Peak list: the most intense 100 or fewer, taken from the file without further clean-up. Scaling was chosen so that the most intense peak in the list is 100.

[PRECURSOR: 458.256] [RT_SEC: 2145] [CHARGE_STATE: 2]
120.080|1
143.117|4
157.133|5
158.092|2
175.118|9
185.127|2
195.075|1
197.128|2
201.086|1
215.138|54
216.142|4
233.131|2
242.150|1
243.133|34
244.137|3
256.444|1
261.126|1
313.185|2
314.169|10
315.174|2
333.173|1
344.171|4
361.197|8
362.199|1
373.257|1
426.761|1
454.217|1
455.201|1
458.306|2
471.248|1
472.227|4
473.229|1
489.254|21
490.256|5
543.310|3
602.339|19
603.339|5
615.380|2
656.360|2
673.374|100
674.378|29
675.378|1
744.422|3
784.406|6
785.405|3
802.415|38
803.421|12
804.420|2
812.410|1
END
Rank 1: LEAIQWR (confidence 99%)
Formula: C42H66N12O11 | Monoisotopic mass: 914.4974 Da | Share of listed intensity explained: 92% | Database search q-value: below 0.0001 | Order taken from the database: none
Identified fragments: 673.374 [y5], 215.138 [a2], 802.415 [y6], 243.133 [b2], 674.378 [y5 13C], 489.254 [y3], 602.339 [y4], 803.421 [y6 13C], 314.169 [b3], 175.118 [y1], 361.197 [y2], 784.406 [y6-18], 490.256 [y3 13C], 157.133 [internal-AI-28], 603.339 [y4 13C], 472.227 [y3-17], 216.142 [a2 13C], 344.171 [y2-17], 785.405 [y6-18 13C], 244.137 [b2 13C], 313.185 [internal-AIQ], 185.127 [internal-AI], 804.420 [y6 13C2], 158.092 [y1-17], 315.174 [b3 13C], 675.378 [y5 13C2], 473.229 [y3-17 13C], 362.199 [y2 13C], 201.086 [internal-EA], 242.150 [internal-IQ]

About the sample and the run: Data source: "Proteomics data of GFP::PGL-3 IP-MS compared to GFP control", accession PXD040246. The sample was prepared from Caenorhabditis elegans. Immunoprecipitation-mass spectrometry was used to identify protein components of PGL granules in heat-stressed Caenorhabditis elegans embryos. GFP::PGL-3 was pulled down with GFP-Trap beads from extracts of embryos grown at 26 °C and compared with a GFP-only control pull-down. Recorded for this sample: material: embryos; treatment: heat stress (26 °C); extract: GFP-Trap immunoprecipitation. Proteins were digested with trypsin. Spectra were acquired by HCD fragmentation; the instrument was Orbitrap Exploris 480.